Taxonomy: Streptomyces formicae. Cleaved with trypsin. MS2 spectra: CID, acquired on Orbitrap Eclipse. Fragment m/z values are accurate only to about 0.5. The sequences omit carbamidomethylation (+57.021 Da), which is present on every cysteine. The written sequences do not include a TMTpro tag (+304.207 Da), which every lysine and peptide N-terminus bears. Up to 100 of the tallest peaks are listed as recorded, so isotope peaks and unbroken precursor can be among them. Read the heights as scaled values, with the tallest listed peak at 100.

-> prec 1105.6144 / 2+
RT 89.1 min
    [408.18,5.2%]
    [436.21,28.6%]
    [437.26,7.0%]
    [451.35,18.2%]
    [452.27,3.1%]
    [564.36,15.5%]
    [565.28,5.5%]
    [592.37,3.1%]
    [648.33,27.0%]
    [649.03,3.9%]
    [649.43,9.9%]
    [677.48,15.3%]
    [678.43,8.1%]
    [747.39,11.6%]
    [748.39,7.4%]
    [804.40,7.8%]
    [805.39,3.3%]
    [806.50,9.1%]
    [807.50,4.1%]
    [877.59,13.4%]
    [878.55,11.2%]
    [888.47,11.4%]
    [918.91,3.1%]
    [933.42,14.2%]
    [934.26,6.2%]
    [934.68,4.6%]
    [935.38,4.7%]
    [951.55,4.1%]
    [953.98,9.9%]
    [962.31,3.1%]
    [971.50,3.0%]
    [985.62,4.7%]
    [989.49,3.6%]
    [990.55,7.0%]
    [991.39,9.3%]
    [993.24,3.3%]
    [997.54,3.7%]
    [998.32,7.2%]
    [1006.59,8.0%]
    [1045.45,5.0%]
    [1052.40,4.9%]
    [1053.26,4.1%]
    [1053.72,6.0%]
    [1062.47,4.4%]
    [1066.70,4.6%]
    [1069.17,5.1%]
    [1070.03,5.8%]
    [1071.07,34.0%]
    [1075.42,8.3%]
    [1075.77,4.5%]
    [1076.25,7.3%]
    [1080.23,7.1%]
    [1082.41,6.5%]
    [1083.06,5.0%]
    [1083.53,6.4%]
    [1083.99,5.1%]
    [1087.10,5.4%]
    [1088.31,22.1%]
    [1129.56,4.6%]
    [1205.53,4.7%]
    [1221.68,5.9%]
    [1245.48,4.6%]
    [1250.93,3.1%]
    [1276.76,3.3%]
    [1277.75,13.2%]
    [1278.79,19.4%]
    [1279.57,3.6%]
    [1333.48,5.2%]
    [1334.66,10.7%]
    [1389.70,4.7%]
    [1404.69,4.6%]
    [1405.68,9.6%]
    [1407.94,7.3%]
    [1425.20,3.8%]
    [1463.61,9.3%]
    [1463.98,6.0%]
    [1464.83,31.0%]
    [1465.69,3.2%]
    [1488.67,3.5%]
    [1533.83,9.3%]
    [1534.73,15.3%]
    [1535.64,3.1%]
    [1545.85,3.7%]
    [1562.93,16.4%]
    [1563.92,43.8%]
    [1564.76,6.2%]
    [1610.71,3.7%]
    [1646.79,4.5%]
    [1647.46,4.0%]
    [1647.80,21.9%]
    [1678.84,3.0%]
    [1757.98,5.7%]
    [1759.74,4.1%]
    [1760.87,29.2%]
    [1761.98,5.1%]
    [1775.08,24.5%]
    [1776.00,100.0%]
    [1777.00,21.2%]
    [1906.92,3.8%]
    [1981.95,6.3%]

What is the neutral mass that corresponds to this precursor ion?
Computed: 2209.214 Da. Method: (m/z − 1.00728) × 2.

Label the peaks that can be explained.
{"451.35": "y1 +K", "564.36": "y2 +L", "677.48": "y3 +I", "806.50": "y4 +E", "877.59": "y5 +A", "1006.59": "y6 +E", "1277.75": "y9 +GLT", "1562.93": "y12 +VGE", "1775.08": "y14 +PD", "888.47": "y14++", "436.21": "b1 +M", "648.33": "b3 +PD", "747.39": "b4 +V", "804.40": "b5 +G", "933.42": "b6 +E", "990.55": "b7 +G", "1404.69": "b11", "1533.83": "b12 +E", "1646.79": "b13 +I", "989.49": "y6-NH3", "1389.70": "y10-NH3", "1545.85": "y12-NH3", "1757.98": "y14-NH3", "408.18": "a1", "437.26": "b1 13C", "452.27": "y1 13C", "565.28": "y2 13C", "678.43": "y3 13C", "805.39": "b5 13C", "807.50": "y4 13C", "934.26": "b6 13C"}

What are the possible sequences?
1. MPDVGEGLTEAEILK, probability 99%